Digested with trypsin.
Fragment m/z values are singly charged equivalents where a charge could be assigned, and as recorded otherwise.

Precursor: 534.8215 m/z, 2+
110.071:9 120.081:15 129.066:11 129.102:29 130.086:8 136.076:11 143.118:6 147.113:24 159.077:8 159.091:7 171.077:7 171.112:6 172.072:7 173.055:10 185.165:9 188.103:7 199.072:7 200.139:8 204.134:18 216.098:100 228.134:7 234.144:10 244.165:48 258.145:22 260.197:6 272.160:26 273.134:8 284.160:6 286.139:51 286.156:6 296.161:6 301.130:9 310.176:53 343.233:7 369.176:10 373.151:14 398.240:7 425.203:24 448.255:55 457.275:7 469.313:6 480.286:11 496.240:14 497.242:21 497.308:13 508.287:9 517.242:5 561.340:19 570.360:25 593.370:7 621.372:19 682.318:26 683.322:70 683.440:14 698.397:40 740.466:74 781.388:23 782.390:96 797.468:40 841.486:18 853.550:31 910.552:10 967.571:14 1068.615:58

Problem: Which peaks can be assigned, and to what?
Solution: y1-H2O+ (129.102) | y1-NH3+ (130.086) | y1+ (147.113) | y2+ (244.165) | b2+ (258.145) | y4+ (469.313) | y5+ (570.360) | y7+ (740.466)

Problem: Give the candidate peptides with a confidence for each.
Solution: KEALGTPKPK
ID confidence: 85%

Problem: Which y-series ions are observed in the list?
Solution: y1, y2, y4, y5 and y7.

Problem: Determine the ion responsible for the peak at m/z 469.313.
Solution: m/z 469.313 is labelled y4+, which refers to the last 4 residues (PKPK), charge 1+.

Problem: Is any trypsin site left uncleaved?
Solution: It contains 1, located after K1.

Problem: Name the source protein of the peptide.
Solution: Uncharacterized protein LOC142173370 (LOC142173370, A0AC58TCU4, Nicotiana tabacum), residues 54 to 63.